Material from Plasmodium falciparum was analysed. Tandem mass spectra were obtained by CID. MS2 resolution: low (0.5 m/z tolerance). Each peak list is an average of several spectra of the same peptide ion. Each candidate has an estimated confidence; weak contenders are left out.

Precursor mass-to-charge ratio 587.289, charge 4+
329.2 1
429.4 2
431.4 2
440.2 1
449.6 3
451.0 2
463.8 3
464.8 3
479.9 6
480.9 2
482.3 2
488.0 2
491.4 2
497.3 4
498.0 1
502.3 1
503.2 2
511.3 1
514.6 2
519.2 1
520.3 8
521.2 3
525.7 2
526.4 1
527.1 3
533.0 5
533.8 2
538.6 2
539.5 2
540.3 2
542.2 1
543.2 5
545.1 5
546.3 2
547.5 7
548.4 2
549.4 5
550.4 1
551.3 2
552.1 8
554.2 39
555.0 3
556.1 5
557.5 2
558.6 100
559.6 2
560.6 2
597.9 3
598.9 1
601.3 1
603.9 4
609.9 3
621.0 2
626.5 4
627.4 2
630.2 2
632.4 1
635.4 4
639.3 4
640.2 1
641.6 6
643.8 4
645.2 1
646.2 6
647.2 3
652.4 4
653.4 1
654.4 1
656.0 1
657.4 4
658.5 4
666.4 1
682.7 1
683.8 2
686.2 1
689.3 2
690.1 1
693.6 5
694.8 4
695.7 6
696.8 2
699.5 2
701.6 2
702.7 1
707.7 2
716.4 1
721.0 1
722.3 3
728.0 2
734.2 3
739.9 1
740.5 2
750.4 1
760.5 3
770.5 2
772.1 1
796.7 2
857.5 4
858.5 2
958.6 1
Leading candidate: TRS[+79.9663]LPDRTPFHTSLHQGTSK, 50%; or T[+79.9663]RSLPDRTPFHTSLHQGTSK, 30%; or TRSLPDRT[+79.9663]PFHTSLHQGTSK, 20%
The peaks do not settle the modification site.
Fragment matches (best match): b_5 635.4, b_6-H3PO4 652.4, b_6-H3PO4 13C 653.4, y_6 657.4, b_14-H3PO4++ 796.7, y_8 857.5, y_8 13C 858.5